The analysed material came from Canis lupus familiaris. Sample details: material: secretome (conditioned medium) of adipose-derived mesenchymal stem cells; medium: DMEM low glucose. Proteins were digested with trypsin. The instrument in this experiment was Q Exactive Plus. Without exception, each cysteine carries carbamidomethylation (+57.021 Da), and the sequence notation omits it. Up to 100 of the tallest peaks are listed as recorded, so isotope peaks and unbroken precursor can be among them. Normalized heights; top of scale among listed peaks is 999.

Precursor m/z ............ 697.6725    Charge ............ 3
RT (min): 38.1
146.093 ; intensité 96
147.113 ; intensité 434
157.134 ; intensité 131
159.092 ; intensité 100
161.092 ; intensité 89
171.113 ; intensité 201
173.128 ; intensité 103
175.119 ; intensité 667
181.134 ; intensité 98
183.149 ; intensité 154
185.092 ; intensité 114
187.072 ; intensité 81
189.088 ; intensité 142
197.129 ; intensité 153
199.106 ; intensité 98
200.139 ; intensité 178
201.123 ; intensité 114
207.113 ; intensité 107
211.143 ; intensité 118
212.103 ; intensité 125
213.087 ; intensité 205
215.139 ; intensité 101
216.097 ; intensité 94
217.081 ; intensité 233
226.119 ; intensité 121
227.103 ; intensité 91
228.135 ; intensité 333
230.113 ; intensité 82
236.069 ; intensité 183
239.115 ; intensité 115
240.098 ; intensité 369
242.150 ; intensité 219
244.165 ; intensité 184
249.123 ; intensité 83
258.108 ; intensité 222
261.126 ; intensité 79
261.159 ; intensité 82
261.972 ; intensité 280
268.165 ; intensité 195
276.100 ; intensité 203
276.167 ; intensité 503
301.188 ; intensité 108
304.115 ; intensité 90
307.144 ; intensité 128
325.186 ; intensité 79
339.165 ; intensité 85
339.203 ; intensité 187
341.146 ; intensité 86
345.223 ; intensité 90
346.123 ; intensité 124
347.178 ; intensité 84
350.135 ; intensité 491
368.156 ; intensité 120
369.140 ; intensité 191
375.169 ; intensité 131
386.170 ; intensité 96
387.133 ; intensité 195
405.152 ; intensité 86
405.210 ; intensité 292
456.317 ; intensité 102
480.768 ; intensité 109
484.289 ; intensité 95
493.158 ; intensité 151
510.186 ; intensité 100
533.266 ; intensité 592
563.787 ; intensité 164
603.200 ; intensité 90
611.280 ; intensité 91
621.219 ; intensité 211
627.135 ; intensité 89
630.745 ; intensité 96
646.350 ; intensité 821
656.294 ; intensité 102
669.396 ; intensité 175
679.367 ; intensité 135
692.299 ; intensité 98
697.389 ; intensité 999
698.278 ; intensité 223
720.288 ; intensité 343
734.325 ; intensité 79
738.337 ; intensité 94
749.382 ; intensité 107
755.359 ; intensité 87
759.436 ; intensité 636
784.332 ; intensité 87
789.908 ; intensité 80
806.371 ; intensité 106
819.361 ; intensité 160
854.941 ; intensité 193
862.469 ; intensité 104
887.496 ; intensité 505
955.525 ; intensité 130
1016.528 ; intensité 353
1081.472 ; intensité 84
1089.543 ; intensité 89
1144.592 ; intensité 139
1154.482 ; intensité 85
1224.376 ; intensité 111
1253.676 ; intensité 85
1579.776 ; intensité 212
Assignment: SEEM[Oxidation]QVVQQEQLLQETR
Match confidence: 0.99
Close rivals: none
Modified residues: oxidation on M4; Molecular formula: C85H143N25O34S; Error: +0.3 ppm; Intensity explained: 36%; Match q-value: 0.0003; Protein match: Plectin (PLEC, A0A8I3N0L9); Position in protein: 2552-2568; Organism: Canis lupus; Neutral mass: 2089.996 Da; Residues whose order the peaks leave open: S1-E2
Interpreted peaks: 175.119 = y_1 | 189.088 = a_2 | 217.081 = b_2 | 276.167 = y_2 | 346.123 = b_3 | 368.156 = int(QQE-H2O) | 375.169 = int(M[Oxidation]QV) | 386.170 = int(QQE) | 405.210 = y_3 | 493.158 = b_4 | 533.266 = y_4 | 563.787 = y_9-H2O²⁺ | 603.200 = b_5-H2O | 621.219 = b_5 | 646.350 = y_5 | 720.288 = b_6 | 755.359 = b_7-CH4SO | 759.436 = y_6 | 819.361 = b_7 | 887.496 = y_7 | 1016.528 = y_8 | 1144.592 = y_9